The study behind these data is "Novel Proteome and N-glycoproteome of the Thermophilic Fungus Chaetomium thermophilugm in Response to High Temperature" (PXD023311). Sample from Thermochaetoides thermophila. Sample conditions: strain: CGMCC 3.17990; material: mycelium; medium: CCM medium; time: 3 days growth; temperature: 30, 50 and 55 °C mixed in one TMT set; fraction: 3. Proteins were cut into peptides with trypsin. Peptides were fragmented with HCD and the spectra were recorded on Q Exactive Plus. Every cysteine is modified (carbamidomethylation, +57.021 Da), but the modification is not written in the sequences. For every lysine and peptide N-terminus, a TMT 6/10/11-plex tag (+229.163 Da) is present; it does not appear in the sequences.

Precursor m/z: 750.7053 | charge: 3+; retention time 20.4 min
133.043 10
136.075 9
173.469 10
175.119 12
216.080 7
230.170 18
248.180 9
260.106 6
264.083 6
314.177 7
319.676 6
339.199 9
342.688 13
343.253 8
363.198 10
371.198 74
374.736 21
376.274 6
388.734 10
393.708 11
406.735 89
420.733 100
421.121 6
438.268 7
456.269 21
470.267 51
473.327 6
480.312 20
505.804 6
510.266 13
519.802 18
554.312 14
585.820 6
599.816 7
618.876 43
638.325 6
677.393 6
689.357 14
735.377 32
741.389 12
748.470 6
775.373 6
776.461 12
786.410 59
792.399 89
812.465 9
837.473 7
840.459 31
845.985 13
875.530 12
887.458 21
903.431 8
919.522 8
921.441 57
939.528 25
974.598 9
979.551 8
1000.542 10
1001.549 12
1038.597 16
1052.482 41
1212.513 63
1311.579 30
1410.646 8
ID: LHM(ox)GGVVVCMEGPQFSTR (99%)
Modified residues: oxidation on M3
Theoretical neutral mass: 2249.0958 Da
Protein's organism: Chaetomium thermophilum
Stretches of unproven order: S16-T17
Ions assigned: 133.043 C(cam) immonium; 175.119 y1; 230.170 intact tag; 260.106 internal-VC; 314.177 b3^2; 342.688 b4^2; 343.253 b1; 363.198 y3; 371.198 b5^2; 420.733 b6^2; 421.121 internal-CME; 470.267 b7^2; 480.312 b2; 510.266 y4; 519.802 b8^2; 599.816 b9^2; 638.325 y5; 677.393 b5-CH4SO; 735.377 y6; 741.389 b5; 775.373 y7-NH3; 776.461 b6-CH4SO; 792.399 y7; 812.465 a6; 840.459 b6; 875.530 b7-CH4SO; 903.431 y8-H2O; 921.441 y8; 939.528 b7; 974.598 b8-CH4SO; 1038.597 b8; 1052.482 y9; 1212.513 y10; 1311.579 y11; 1410.646 y12